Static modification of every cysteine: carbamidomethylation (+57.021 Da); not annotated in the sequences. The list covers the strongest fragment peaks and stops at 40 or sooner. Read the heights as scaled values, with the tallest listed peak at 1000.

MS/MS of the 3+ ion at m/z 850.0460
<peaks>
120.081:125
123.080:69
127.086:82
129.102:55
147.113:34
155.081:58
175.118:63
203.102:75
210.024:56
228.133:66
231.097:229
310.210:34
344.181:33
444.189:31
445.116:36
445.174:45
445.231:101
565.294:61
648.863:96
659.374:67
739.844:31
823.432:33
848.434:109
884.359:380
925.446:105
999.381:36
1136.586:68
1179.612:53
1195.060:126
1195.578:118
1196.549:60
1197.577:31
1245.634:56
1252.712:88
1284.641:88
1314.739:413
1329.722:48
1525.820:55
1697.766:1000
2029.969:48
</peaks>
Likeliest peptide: TELPQKEVFSSSDTDPDM[+15.9949]AFCK (prob. 0.60)
Fragment assignments: 120.081 = immonium F, 129.102 = y1-H2O, 147.113 = y1, 203.102 = a2, 231.097 = b2, 344.181 = b3, 884.359 = y7, 999.381 = y8

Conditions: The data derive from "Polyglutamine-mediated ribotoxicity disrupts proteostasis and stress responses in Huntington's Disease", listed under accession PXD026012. The study covers Homo sapiens and Mus musculus. Conditions of this sample: method: HCD, Orbitrap MS/MS peak list (MaxQuant). Protease: trypsin. These are deconvoluted peaks, so an ion of higher charge, the precursor included, can appear at its 1+ m/z.